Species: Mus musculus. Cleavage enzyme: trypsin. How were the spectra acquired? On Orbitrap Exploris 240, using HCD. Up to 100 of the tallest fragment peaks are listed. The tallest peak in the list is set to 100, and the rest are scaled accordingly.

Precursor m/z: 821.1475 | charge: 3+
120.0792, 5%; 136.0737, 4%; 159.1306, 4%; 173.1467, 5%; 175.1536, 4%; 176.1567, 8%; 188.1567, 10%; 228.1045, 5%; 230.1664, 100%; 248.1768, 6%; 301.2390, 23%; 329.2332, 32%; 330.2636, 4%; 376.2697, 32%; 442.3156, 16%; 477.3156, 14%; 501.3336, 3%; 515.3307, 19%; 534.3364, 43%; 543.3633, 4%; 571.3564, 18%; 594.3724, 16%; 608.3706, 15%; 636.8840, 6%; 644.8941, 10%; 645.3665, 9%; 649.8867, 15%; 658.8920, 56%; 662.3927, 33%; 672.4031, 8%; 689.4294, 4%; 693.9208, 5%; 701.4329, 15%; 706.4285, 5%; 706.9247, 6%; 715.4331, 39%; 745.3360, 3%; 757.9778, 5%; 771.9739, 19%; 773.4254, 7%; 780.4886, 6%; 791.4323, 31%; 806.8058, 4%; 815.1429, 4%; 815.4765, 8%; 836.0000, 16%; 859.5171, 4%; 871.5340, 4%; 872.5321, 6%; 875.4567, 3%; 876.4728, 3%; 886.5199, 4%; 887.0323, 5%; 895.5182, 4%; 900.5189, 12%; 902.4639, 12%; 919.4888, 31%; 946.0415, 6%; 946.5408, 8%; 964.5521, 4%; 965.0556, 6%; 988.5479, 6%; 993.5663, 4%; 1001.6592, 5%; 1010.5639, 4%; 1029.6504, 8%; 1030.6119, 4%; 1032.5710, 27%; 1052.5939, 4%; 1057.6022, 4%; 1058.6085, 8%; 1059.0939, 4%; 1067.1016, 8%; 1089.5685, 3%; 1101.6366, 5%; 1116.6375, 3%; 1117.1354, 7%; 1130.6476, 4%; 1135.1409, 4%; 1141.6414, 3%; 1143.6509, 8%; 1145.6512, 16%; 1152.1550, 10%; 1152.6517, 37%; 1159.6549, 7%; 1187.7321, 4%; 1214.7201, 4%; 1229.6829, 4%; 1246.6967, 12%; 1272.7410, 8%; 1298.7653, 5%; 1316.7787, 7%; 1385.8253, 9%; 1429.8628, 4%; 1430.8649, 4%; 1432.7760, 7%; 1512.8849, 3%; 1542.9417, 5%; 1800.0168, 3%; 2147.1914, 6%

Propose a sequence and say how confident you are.
(+229.16)-VLETK(+229.16)WTLLQEQGTK(+229.16) (confidence 0.99)

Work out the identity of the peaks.
376.2697 y1; 477.3156 y2; 534.3364 y3; 662.3927 y4; 791.4323 y5; 919.4888 y6; 1032.5710 y7; 1145.6512 y8; 1246.6967 y9; 1432.7760 y10; 895.5182 y11++; 946.0415 y12++; 1010.5639 y13++; 1067.1016 y14++; 329.2332 b1; 442.3156 b2; 571.3564 b3; 672.4031 b4; 1029.6504 b5; 515.3307 b5++; 608.3706 b6++; 1316.7787 b7; 658.8920 b7++; 1429.8628 b8; 715.4331 b8++; 1542.9417 b9; 771.9739 b9++; 836.0000 b10++; 900.5189 b11++; 964.5521 b12++; 645.3665 y4-NH3; 773.4254 y5-H2O; 902.4639 y6-NH3; 1229.6829 y9-NH3; 886.5199 y11-H2O++; 1298.7653 b7-H2O; 649.8867 b7-H2O++; 706.4285 b8-H2O++; 706.9247 b8-NH3++; 301.2390 a1; 543.3633 a3; 1001.6592 a5; 815.1429 precursor-H2O+++; 815.4765 precursor-NH3+++; 701.4329 internal LETK(+229.16); 230.1664 tag ion; 946.5408 y12++ M+1; 965.0556 b12++ M+1; 1430.8649 b8 M+1

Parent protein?
Keratin, type II cytoskeletal 6A (KRT6A, P02538, Homo sapiens), residues 190 to 204.

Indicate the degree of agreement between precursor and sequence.
Theoretical m/z = 821.1593, thus error = -14.4 ppm.

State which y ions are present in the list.
y1, y2, y3, y4, y5, y6, y7, y8, y9, y10, y11, y12, y13 and y14.